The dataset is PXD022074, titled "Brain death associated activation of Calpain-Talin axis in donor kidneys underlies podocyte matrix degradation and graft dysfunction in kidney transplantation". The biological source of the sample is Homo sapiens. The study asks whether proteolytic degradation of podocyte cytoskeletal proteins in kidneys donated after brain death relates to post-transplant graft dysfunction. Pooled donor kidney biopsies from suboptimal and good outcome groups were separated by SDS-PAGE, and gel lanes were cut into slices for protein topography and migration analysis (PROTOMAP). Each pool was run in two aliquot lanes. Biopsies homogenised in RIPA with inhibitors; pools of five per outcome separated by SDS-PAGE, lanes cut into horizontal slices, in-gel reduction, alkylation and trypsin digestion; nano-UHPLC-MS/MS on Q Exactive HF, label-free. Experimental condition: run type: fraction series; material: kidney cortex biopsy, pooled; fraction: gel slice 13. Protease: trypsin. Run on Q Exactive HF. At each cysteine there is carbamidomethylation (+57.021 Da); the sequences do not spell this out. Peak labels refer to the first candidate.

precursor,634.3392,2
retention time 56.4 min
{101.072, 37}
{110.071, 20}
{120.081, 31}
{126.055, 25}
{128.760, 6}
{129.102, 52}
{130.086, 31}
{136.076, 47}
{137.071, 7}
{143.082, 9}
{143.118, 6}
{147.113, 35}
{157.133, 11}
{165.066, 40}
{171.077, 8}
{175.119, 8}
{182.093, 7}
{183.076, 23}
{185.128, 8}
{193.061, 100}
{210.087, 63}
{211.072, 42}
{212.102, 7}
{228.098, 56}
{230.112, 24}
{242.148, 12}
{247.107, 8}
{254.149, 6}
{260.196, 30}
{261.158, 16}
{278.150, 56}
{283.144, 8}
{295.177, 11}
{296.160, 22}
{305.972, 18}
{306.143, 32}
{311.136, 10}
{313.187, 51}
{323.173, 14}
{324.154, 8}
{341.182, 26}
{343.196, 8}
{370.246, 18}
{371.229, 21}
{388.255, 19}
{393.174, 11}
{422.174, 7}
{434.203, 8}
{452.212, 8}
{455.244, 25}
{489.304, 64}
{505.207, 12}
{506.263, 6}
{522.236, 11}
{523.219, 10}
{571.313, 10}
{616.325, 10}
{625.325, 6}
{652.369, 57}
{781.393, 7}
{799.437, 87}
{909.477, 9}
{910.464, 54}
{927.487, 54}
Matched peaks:
147.113 y1 +K
260.196 y2 +L
388.255 y3 +Q
489.304 y4 +T
652.369 y5 +Y
799.437 y6 +F
927.487 y7 +Q
171.077 b1 +[+42.0106]-Q
228.098 b2 +G
341.182 b3 +I
129.102 y1-H2O
130.086 y1-NH3
370.246 y3-H2O
371.229 y3-NH3
909.477 y7-H2O
910.464 y7-NH3
455.244 y7-H2O 2+
210.087 b2-H2O
211.072 b2-NH3
323.173 b3-H2O
324.154 b3-NH3
452.212 b4-NH3
143.082 a1
313.187 a3
625.325 parent-H2O 2+
212.102 int TQ-H2O
230.112 int TQ
242.148 int IQ
343.196 int TQL
506.263 int YTQL
101.072 immonium Q
120.081 immonium F
136.076 immonium Y
Proposed peptides:
  [+42.0106]-QGIQFYTQLK (0.55)
Measured neutral mass: 1266.664 Da